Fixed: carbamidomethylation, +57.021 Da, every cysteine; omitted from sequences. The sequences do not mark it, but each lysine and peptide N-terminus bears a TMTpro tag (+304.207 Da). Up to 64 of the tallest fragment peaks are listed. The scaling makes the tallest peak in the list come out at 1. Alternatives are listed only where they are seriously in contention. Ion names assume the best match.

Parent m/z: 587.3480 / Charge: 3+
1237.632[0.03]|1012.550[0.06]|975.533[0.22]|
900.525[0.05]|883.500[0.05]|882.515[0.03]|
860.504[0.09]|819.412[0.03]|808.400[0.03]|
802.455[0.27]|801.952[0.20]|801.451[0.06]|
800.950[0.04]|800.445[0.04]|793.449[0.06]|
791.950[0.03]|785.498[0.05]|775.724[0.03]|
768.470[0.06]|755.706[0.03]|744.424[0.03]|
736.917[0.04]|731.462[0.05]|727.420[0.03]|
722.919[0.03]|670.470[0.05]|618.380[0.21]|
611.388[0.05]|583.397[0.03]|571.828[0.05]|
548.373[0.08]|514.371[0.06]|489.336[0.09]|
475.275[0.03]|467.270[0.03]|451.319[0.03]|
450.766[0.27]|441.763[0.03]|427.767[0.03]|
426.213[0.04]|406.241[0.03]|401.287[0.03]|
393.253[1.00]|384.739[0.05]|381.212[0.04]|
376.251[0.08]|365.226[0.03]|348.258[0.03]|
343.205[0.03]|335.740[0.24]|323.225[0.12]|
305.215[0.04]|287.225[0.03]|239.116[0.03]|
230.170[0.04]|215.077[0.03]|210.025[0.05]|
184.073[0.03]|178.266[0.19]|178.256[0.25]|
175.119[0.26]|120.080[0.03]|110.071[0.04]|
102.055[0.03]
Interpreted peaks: 175.12 is y1; 401.29 is y3; 514.37 is y4; 670.47 is y5; 335.74 is y5(2+); 785.50 is y6; 393.25 is y6(2+); 900.53 is y7; 450.77 is y7(2+); 571.83 is y9(2+); 376.25 is b1; 489.34 is b2; 618.38 is b3; 731.46 is b4; 860.50 is b5; 975.53 is b6; 736.92 is b10(2+); 768.47 is y6-NH3; 384.74 is y6-NH3(2+); 882.52 is y7-H2O; 883.50 is y7-NH3; 441.76 is y7-H2O(2+); 1012.55 is y8-NH3; 348.26 is a1; 102.06 is imm E; 305.22 is intact tag
Proposed sequence: ALELEN(+0.98)DRLLLR
Conf.: confident
Chemical formula: C71[13C]7H135N19[15N]2O24 | Monoisotopic mass: 1759.0164 Da | Explained intensity: 59% | Bonds covered: 11 of 11 | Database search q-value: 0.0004 | Source protein: Lamin-B2 (Lmnb2, P21619) | Residues whose order the peaks leave open: none

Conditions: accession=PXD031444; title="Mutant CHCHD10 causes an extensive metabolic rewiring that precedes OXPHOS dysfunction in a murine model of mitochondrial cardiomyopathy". Source species: Mus musculus. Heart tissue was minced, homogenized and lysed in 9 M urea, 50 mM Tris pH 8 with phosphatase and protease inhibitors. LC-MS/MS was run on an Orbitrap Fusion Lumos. Experimental condition: material: heart. Peptides were produced with trypsin as the protease. The instrument was Orbitrap Fusion Lumos, and the fragmentation method was HCD.